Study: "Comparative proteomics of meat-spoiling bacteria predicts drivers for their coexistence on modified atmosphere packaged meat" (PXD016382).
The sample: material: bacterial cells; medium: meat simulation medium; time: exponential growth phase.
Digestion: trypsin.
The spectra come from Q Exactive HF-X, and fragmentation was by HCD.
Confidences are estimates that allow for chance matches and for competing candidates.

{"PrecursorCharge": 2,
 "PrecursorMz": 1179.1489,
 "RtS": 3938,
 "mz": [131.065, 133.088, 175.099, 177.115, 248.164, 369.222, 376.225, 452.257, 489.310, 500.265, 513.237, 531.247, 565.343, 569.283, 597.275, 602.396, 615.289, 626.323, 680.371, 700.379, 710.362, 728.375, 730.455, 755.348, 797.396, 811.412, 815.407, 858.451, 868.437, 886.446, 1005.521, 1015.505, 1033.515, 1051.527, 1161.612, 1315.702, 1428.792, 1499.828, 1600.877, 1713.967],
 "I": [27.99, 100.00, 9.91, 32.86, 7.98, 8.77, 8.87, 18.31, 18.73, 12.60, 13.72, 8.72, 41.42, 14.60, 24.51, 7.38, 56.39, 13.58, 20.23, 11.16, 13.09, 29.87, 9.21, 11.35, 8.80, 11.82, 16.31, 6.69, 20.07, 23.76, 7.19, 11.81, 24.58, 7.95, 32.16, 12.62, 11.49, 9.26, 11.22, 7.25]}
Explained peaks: {"248.164": "y2", "376.225": "y3", "489.310": "y4", "602.396": "y5", "730.455": "y6", "1315.702": "y11", "1428.792": "y12", "1499.828": "y13", "1600.877": "y14", "1713.967": "y15", "531.247": "b5", "513.237": "b5-H2O", "626.323": "b6-H2O"}
Top hit: DVSQTILTALDNENIQILQTK (0.99)
Elemental formula: C101H173N27O37; Precursor mass error: +14.7 ppm; Explained intensity: 19%; Bond coverage: 11 of 20; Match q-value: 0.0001; Neutral mass: 2356.283 Da; Order not fixed by the main ion series: D1-T5, D11-I15, T20-K21